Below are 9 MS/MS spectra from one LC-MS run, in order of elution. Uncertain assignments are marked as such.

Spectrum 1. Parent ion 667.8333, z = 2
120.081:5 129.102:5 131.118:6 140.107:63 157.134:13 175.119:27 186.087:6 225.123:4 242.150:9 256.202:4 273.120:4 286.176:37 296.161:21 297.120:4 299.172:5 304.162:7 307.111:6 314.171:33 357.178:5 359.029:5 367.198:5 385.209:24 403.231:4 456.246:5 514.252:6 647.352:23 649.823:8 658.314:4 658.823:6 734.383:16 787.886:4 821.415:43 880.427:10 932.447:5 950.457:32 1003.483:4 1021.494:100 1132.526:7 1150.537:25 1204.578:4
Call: K(prop)EAESSPFVER
Reliability: high, 85%
Also possible: something unlisted (very low, 15%)
Error: +0.5 ppm
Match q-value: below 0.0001
Protein: Endoplasmin (HSP90B1, P14625)
Residues the ladder does not order: P7-F8
Assigned peaks: 120.081 = imm. F, 157.134 = a1+, 175.119 = y1+, 286.176 = a2+, 296.161 = b2-H2O+, 304.162 = y2+, 314.171 = b2+, 367.198 = b3-H2O+, 385.209 = b3+, 403.231 = y3+, 514.252 = b4+, 647.352 = y5+, 658.823 = p-H2O++, 734.383 = y6+, 821.415 = y7+, 950.457 = y8+, 1003.483 = y9-H2O+, 1021.494 = y9+, 1132.526 = y10-H2O+, 1150.537 = y10+

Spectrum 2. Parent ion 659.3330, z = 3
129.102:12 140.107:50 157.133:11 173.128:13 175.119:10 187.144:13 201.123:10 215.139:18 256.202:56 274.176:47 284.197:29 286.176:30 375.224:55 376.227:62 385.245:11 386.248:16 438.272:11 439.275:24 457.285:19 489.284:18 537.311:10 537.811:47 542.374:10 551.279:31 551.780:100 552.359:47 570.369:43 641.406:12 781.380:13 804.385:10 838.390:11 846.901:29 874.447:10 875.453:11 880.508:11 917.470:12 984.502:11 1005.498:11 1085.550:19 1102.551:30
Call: K(prop)VMSQNFTNC(cam)HTK(prop)IR
Reliability: low, 40%
Also possible: something unlisted (low, 60%)
Assigned peaks: 157.133 = a1+, 175.119 = y1+, 256.202 = a2+, 284.197 = b2+, 781.380 = y12++, 838.390 = y13-NH3++, 846.901 = y13++, 984.502 = y7+, 1085.550 = y8+

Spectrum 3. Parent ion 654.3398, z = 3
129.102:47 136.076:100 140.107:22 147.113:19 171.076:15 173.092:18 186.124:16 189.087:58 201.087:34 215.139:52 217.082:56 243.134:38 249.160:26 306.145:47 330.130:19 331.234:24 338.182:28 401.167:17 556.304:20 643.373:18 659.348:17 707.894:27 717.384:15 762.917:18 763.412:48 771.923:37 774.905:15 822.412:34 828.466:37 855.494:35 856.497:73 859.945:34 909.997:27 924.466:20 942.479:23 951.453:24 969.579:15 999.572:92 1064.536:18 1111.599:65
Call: LEGDLSLADKDVTAK(prop)DSK
Reliability: very low, 20%
Also possible: LEGDLSLADK(prop)DVTAKDSK (very low, 15%); something unlisted (moderate, 65%)
The peaks do not settle the modification site.
Assigned peaks (best match): 129.102 = y1-H2O+, 147.113 = y1+, 215.139 = a2+, 243.134 = b2+, 717.384 = y13++, 859.945 = y16++, 924.466 = y17++

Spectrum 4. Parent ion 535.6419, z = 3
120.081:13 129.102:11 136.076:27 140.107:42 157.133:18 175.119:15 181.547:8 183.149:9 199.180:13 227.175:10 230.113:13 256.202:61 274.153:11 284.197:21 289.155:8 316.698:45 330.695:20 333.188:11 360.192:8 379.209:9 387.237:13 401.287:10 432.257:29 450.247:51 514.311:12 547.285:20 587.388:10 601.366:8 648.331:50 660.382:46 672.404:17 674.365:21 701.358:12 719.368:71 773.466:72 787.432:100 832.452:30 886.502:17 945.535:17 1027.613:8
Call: HGK(prop)APILIATDVASR
Reliability: high, 90%
Error: -0.4 ppm
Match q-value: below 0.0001
Protein: Probable ATP-dependent RNA helicase DDX5 (DDX5, P17844)
Residues the ladder does not order: H1-K3, A13-S14
Assigned peaks: 175.119 = y1+, 199.180 = int IL-CO, 227.175 = int IL, 274.153 = b5++, 330.695 = b6++, 333.188 = y3+, 360.192 = y7++, 379.209 = b3+, 387.237 = b7++, 432.257 = y4+, 450.247 = b4+, 547.285 = y5+, 648.331 = y6+, 660.382 = b6+, 701.358 = y7-H2O+, 719.368 = y7+, 773.466 = b7+, 832.452 = y8+, 945.535 = y9+

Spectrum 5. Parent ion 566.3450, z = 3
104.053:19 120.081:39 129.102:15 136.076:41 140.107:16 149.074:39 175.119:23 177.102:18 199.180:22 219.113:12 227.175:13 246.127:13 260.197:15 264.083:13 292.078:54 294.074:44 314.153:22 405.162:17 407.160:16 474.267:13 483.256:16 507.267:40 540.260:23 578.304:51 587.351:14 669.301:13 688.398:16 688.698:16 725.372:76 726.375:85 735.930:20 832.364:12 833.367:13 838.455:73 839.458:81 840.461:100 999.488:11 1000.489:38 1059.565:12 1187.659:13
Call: ILVK(prop)KEELTLEGIR
Reliability: very low, 35%
Also possible: something unlisted (moderate, 65%)
Assigned peaks: 175.119 = y1+, 199.180 = a2+, 227.175 = b2+, 474.267 = y4+, 587.351 = y5+, 688.398 = y6+, 735.930 = y12++, 1059.565 = y9+, 1187.659 = y10+

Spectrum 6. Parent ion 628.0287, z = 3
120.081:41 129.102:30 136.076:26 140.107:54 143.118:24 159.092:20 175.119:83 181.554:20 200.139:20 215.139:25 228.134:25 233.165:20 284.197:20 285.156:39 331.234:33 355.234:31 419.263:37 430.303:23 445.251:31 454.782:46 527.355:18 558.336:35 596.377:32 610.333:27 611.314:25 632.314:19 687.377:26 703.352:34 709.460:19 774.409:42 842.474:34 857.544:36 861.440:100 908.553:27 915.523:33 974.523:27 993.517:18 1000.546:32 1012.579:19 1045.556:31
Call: VK(prop)K(prop)QLQALSSELAQAR
Reliability: moderate, 80%
Also possible: something unlisted (very low, 20%)
Assigned peaks: 175.119 = y1+, 284.197 = b2+, 355.234 = b5++, 419.263 = b6++, 445.251 = y4+, 454.782 = b7++, 558.336 = y5+, 596.377 = b4+, 687.377 = y6+, 709.460 = b5+, 774.409 = y7+, 861.440 = y8+, 908.553 = b7+, 974.523 = y9+, 1045.556 = y10+

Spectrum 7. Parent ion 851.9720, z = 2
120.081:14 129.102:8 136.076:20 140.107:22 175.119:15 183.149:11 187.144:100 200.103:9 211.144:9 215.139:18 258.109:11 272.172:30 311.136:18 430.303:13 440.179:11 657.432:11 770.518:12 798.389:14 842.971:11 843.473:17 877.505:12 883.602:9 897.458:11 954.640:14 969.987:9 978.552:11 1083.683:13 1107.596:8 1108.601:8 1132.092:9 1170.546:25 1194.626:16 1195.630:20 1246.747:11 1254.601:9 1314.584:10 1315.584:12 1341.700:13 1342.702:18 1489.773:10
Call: QAQEYEALLNIK(prop)VK
Reliability: moderate, 75%
Also possible: QAQEYEALLNIKVK(prop) (very low, 15%); something unlisted (very low, 10%)
The peaks do not settle the modification site.
Protein: Keratin, type I cytoskeletal 18 (KRT18, P05783)
Assigned peaks (best match): 129.102 = y1-H2O+, 136.076 = imm. Y, 200.103 = b2+, 311.136 = b3-NH3+, 430.303 = y3+, 440.179 = b4-NH3+, 657.432 = y5+, 770.518 = y6+, 842.971 = p-H2O++, 843.473 = p-H2O++ M+1, 883.602 = y7+, 954.640 = y8+, 1083.683 = y9+, 1246.747 = y10+

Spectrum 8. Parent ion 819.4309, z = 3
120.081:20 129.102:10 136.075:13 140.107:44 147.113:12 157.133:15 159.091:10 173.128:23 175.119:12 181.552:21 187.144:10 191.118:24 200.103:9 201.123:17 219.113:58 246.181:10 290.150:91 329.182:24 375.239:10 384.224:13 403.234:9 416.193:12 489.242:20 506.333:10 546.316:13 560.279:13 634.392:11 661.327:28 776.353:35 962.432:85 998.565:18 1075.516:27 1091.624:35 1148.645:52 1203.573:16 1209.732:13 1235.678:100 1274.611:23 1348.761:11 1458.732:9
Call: SIQVDGK(prop)TIK(prop)AQIWDTAGQER
Reliability: high, 85%
Also possible: something unlisted (very low, 15%)
Error: +0.1 ppm
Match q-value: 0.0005
Residues the ladder does not order: S1-I2, V4-I9, G18-E20
Assigned peaks: 159.091 = imm. W, 173.128 = a2+, 175.119 = y1+, 200.103 = int AQ, 201.123 = b2+, 329.182 = b3+, 384.224 = int K(prop)AQ, 489.242 = y4+, 560.279 = y5+, 661.327 = y6+, 776.353 = y7+, 962.432 = y8+, 1075.516 = y9+, 1203.573 = y10+, 1274.611 = y11+, 1458.732 = y12+

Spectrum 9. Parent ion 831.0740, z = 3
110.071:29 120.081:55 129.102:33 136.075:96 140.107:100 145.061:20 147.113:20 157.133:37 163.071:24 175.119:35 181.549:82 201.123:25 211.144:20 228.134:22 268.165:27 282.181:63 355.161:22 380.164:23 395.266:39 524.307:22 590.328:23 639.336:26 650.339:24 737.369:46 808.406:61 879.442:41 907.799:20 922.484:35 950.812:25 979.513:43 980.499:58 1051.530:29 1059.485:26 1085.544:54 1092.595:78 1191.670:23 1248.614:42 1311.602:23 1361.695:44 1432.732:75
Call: IADMGHLK(prop)YYLAPK(prop)IEDEEGS
Reliability: low, 40%
Also possible: something unlisted (low, 60%)
Assigned peaks: 110.071 = imm. H, 136.075 = imm. Y, 145.061 = y2-H2O+, 157.133 = a2+, 163.071 = y2+, 282.181 = int LAP, 395.266 = int PK(prop)I, 524.307 = int PK(prop)IE, 639.336 = int PK(prop)IED, 922.484 = b8+, 1059.485 = y9+, 1085.544 = b9+, 1248.614 = b10+, 1361.695 = b11+, 1432.732 = b12+

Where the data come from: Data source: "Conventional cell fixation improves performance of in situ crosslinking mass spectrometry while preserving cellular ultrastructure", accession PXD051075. Species in the dataset: Escherichia coli and Homo sapiens. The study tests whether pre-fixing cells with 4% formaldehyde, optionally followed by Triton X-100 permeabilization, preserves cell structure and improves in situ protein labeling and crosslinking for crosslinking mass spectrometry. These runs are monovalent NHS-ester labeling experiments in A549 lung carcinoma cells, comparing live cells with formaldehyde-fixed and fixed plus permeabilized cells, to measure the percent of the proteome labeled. The sample: strain: A549; material: cells; treatment: 4% formaldehyde fixation; dose: 1 mM labeling reagent; time: 30 min labeling; medium: Ham's F-12K with 10% FBS. Digestion: trypsin. Which instrument and fragmentation? Orbitrap Eclipse and HCD.